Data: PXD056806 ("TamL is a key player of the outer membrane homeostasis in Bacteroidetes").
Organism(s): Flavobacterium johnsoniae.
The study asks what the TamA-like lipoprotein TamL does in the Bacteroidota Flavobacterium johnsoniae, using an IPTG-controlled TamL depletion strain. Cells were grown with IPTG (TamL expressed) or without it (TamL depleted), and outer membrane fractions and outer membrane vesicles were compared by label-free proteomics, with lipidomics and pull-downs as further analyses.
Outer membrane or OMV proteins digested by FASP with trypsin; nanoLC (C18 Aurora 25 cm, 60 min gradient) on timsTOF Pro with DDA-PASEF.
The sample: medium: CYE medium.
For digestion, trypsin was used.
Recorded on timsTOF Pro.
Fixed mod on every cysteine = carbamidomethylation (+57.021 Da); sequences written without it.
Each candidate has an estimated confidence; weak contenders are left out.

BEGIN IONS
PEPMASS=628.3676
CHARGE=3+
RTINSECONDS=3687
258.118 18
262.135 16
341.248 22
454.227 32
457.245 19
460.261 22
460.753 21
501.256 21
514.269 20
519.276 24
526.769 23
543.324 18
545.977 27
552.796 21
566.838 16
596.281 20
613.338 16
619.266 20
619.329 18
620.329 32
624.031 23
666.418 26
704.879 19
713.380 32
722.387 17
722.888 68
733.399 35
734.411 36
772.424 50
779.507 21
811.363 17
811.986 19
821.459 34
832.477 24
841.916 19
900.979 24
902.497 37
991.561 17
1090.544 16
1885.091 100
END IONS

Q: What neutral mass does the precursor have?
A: M = (m/z − 1.00728) × 3 = 1882.081 Da.

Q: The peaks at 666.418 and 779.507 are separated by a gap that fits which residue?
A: The match is leucine or isoleucine (L/I): gap 113.089, residue mass 113.084.

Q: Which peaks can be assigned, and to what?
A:
- y2 +DK, 262.135
- y4 +KE, 519.276
- y5 +T, 620.329
- y6 +L, 733.399
- y7 +V, 832.477
- y8 2+ +S, 460.261
- y10 2+ +NA, 552.796
- y13 2+ +PEI, 722.387
- y15 2+ +VV, 821.459
- b3 +KLV, 341.248
- b6 +VPE, 666.418
- b7 +I, 779.507
- y8-NH3, 902.497
- y13-H2O 2+, 713.380
- b11-H2O 2+, 566.838
- int PEIN, 454.227

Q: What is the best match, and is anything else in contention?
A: {"KLVVPEINASVLTKEDK": "near certain"}

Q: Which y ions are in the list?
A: y2, y4, y5, y6, y7, y8, y10, y13 and y15.

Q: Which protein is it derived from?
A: Aspartate-semialdehyde dehydrogenase (asd, A0A1J7BVL8), residues 103 to 119.

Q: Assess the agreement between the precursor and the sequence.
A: The calculated value is m/z 628.3665, and the resulting error is +1.8 ppm.